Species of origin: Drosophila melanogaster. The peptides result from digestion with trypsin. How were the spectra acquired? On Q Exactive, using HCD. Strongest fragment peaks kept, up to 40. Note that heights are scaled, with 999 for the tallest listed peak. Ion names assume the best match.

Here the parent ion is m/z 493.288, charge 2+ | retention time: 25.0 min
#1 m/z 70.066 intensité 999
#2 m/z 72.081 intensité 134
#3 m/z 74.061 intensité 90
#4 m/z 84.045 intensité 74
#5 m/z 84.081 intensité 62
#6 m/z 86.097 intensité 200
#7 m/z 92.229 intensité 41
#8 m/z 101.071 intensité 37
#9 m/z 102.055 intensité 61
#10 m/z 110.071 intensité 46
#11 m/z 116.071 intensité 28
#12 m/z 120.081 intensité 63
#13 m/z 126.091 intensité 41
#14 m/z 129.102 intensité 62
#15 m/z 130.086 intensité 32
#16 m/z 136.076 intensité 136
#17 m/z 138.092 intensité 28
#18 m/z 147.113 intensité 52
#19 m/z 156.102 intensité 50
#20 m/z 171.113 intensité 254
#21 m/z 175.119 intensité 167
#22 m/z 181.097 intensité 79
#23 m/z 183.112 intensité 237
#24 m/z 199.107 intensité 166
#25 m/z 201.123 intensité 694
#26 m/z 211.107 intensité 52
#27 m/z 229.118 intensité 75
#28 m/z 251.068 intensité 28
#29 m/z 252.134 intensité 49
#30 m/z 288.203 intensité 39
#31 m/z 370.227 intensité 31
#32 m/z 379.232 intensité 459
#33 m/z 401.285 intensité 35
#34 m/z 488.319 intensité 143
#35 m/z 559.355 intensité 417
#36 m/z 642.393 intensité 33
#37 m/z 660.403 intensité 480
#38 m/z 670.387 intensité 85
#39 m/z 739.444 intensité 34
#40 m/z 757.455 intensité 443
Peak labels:
175.119	y_1
288.203	y_2
401.285	y_3
488.319	y_4
559.355	y_5
660.403	y_6
757.455	y_7
379.232	y_7(2+)
229.118	b_2
642.393	y_6-H2O
739.444	y_7-H2O
370.227	y_7-H2O(2+)
211.107	b_2-H2O
102.055	a_1
201.123	a_2
171.113	int(PT-CO)
181.097	int(PT-H2O)
199.107	int(PT)
70.066	Imm-P
72.081	Imm-V
74.061	Imm-T
84.045	Imm-E-H2O
86.097	Imm-L/I
Candidate sequences:
1. EVPTASLLR (99%)
Modifications: none
Molecular formula: C43H76N12O14
Monoisotopic mass: 984.5604 Da
Matched intensity: 83%
Bonds covered: 7 of 8
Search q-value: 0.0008
Taxon: Drosophila melanogaster